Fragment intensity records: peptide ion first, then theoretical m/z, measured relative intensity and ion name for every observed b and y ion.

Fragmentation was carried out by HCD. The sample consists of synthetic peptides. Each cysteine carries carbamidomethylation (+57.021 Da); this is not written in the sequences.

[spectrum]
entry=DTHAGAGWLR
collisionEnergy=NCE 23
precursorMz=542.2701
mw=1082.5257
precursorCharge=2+
m/z|abundance|ion
175.119|5|y(1)+
288.203|1|y(2)+
354.141|29|b(3)+
425.178|30|b(4)+
434.233|100|y(8)++
482.199|4|b(5)+
484.757|58|y(9)++
531.304|10|y(4)+
553.237|7|b(6)+
602.341|7|y(5)+
659.362|59|y(6)+
730.399|53|y(7)+
796.337|2|b(8)+
867.458|4|y(8)+
909.421|4|b(9)+

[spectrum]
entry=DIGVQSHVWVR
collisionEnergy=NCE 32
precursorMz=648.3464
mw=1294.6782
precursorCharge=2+
m/z|abundance|ion
175.119|23|y(1)+
229.118|35|b(2)+
274.187|11|y(2)+
286.140|82|b(3)+
348.701|5|y(5)++
385.208|14|b(4)+
392.217|6|y(6)++
456.246|15|y(7)++
460.267|38|y(3)+
505.780|16|y(8)++
513.267|3|b(5)+
534.291|81|y(9)++
559.335|28|y(4)+
590.833|20|y(10)++
600.299|2|b(6)+
696.394|35|y(5)+
737.358|8|b(7)+
783.426|75|y(6)+
836.426|9|b(8)+
911.485|100|y(7)+
1010.553|10|y(8)+
1022.505|4|b(9)+
1067.574|60|y(9)+
1121.574|4|b(10)+

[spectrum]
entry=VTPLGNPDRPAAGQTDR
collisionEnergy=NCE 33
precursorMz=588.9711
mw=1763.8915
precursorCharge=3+
m/z|abundance|ion
175.119|10|y(1)+
201.123|16|b(2)+
486.254|13|y(9)++
543.768|1|y(10)++
576.274|2|y(5)+
592.294|32|y(11)++
647.311|1|y(6)+
649.316|10|y(12)++
677.827|100|y(13)++
734.369|47|y(14)++
782.895|88|y(15)++
815.401|7|y(8)+

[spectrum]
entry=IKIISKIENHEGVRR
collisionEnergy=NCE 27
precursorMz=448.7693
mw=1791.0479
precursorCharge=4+
m/z|abundance|ion
175.119|4|y(1)+
242.186|10|b(2)+
244.159|4|y(4)++
355.270|4|b(3)+
370.532|4|y(9)+++
377.209|1|y(6)++
413.230|3|y(10)+++
434.231|6|y(7)++
442.241|14|y(11)+++
479.936|27|y(12)+++
498.752|11|y(8)++
517.630|100|y(13)+++
555.294|14|y(9)++
560.329|40|y(14)+++
619.342|5|y(10)++
662.858|37|y(11)++
719.400|9|y(12)++
775.942|2|y(13)++

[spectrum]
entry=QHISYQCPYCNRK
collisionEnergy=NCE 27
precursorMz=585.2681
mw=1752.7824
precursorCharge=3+
m/z|abundance|ion
147.113|5|y(1)+
266.125|11|b(2)+
370.679|10|y(5)++
379.209|9|b(3)+
417.257|2|y(3)+
419.205|33|y(6)++
499.221|15|y(7)++
563.250|15|y(8)++
577.287|33|y(4)+
629.304|9|b(5)+
644.782|12|y(9)++
688.298|83|y(10)++
740.351|38|y(5)+
744.840|72|y(11)++
757.363|8|b(6)+
804.346|7|b(12)++
813.369|3|y(12)++
837.404|100|y(6)+
997.434|21|y(7)+

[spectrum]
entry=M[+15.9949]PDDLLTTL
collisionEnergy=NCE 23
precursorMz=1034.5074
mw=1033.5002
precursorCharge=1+
m/z|abundance|ion
245.095|2|b(2)+
334.197|2|y(3)+
360.122|3|b(3)+
447.281|2|y(4)+
475.149|13|b(4)+
560.365|2|y(5)+
588.233|52|b(5)+
701.317|100|b(6)+
802.365|60|b(7)+
887.472|2|y(8)+
903.413|34|b(8)+

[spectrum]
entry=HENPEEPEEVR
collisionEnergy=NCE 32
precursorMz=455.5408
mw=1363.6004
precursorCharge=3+
m/z|abundance|ion
175.119|15|y(1)+
239.606|4|b(4)++
267.109|17|b(2)+
274.187|26|y(2)+
315.166|55|y(5)++
381.152|97|b(3)+
403.230|21|y(3)+
478.204|9|b(4)+
532.273|31|y(4)+
607.247|32|b(5)+
629.325|100|y(5)+
736.290|10|b(6)+
758.368|18|y(6)+

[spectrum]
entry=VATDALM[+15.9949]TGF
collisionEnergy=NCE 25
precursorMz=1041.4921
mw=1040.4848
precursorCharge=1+
m/z|abundance|ion
166.086|1|y(1)+
171.113|2|b(2)+
272.160|3|b(3)+
324.155|6|y(3)+
387.187|8|b(4)+
458.225|37|b(5)+
471.191|97|y(4)+
571.309|76|b(6)+
584.275|49|y(5)+
655.312|17|y(6)+
718.344|100|b(7)+
770.339|9|y(7)+
819.392|52|b(8)+
871.387|28|y(8)+
876.413|32|b(9)+
942.424|4|y(9)+

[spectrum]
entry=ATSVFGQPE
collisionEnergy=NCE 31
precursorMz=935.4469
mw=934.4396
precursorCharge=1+
m/z|abundance|ion
148.060|12|y(1)+
173.092|13|b(2)+
245.113|100|y(2)+
260.124|8|b(3)+
359.193|31|b(4)+
506.261|15|b(5)+
691.341|12|b(7)+

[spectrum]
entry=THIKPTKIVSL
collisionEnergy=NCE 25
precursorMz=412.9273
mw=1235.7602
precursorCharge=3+
m/z|abundance|ion
110.071|3|imm(H)
132.102|97|y(1)+
219.134|65|y(2)+
239.114|94|b(2)+
352.198|35|b(3)+
379.245|90|y(7)++
403.748|23|b(7)++
443.292|10|y(8)++
460.290|35|b(8)++
480.293|10|b(4)+
499.834|26|y(9)++
509.824|68|b(9)++
553.340|100|b(10)++
559.381|6|y(5)+
568.364|16|y(10)++
660.429|6|y(6)+
757.482|39|y(7)+
806.488|3|b(7)+
919.572|3|b(8)+

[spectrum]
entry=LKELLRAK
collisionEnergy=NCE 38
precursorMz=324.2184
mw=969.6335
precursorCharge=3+
m/z|abundance|ion
147.113|23|y(1)+
218.150|29|y(2)+
300.713|6|y(5)++
371.229|6|b(3)+
374.251|42|y(3)+
487.335|100|y(4)+
600.419|100|y(5)+
729.462|97|y(6)+

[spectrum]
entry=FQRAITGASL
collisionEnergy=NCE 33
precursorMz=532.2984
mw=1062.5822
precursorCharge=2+
m/z|abundance|ion
132.102|57|y(1)+
219.134|100|y(2)+
276.134|5|b(2)+
387.716|7|b(7)++
432.235|13|b(3)+
448.240|4|y(5)+
466.751|5|b(9)++
503.272|9|b(4)+
616.357|25|b(5)+
717.404|21|b(6)+
774.426|42|b(7)+
788.462|11|y(8)+
845.463|99|b(8)+
932.495|38|b(9)+